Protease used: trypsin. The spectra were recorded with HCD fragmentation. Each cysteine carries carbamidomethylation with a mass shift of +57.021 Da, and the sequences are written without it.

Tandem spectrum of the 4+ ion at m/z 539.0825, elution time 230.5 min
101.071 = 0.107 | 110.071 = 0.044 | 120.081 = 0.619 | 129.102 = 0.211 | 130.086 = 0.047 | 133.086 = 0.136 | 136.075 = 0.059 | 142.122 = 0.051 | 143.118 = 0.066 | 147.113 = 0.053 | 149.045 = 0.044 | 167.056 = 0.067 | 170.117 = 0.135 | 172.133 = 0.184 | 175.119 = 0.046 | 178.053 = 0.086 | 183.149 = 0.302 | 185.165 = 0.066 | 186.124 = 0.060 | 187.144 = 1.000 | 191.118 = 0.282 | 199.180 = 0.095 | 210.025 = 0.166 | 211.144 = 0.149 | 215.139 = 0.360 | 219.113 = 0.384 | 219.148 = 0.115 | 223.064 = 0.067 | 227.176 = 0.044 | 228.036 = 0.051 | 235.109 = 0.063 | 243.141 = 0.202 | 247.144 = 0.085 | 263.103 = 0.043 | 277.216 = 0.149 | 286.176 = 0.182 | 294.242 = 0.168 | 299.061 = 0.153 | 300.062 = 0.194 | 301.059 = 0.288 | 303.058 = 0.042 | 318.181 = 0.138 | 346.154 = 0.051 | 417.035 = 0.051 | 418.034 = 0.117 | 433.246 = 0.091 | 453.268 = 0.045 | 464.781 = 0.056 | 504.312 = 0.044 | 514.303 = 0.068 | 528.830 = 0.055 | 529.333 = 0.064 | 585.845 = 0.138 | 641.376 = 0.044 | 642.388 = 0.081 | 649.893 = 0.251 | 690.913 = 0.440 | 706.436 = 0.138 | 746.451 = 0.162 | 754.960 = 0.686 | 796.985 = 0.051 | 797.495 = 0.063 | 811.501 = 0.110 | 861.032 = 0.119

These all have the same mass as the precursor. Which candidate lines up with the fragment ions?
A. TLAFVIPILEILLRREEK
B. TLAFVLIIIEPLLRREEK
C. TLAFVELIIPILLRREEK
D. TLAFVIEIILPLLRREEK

A - TLAFVIPILEILLRREEK.

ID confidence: very strong, 99%
Interpreted peaks: 120.081: imm(F), 129.102: y1-H2O, 130.086: y1-NH3, 147.113: y1, 183.149: int. IP-CO, 187.144: a2, 191.118: int. AF-CO, 199.180: int. IL-CO, 211.144: int. IP, 215.139: b2, 219.113: int. AF, 219.148: int. FV-CO, 227.176: int. IL, 247.144: int. FV, 286.176: b3, 318.181: int. AFV, 433.246: b4, 453.268: int. PILE, 514.303: b5-H2O, 528.830: y8^2, 529.333: y8^2 M+1, 641.376: y10-NH3^2, 649.893: y10^2, 706.436: y11^2, 746.451: y12-NH3^2, 754.960: y12^2, 811.501: y13^2, 861.032: y14^2